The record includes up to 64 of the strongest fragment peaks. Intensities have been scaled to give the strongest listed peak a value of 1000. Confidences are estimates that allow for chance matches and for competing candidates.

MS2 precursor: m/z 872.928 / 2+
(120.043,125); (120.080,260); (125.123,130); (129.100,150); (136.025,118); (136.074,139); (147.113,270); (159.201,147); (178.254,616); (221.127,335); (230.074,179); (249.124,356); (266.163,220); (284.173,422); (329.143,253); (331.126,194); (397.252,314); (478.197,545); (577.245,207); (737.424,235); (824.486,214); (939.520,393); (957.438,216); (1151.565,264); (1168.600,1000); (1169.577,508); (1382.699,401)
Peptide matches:
1. FTNDVNDDSLNIIHK | 99%
Modifications: none | Molecular formula: C75H117N21O27 | Monoisotopic mass: 1743.8428 Da | Bond coverage: 9 of 14 | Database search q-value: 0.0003 | Order taken from the database: F1-T2, N6-D7, S9-I12
Peak identities: 147.113 y1, 284.173 y2, 397.252 y3, 824.486 y7, 939.520 y8, 1168.600 y10, 1382.699 y12, 249.124 b2, 478.197 b4, 266.163 y2-H2O, 1151.565 y10-NH3, 221.127 a2, 331.126 int TND, 120.080 Imm-F

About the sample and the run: Experimental condition: organism: Saccharomyces cerevisiae. The digest was prepared with trypsin. Peptide fragmentation: HCD.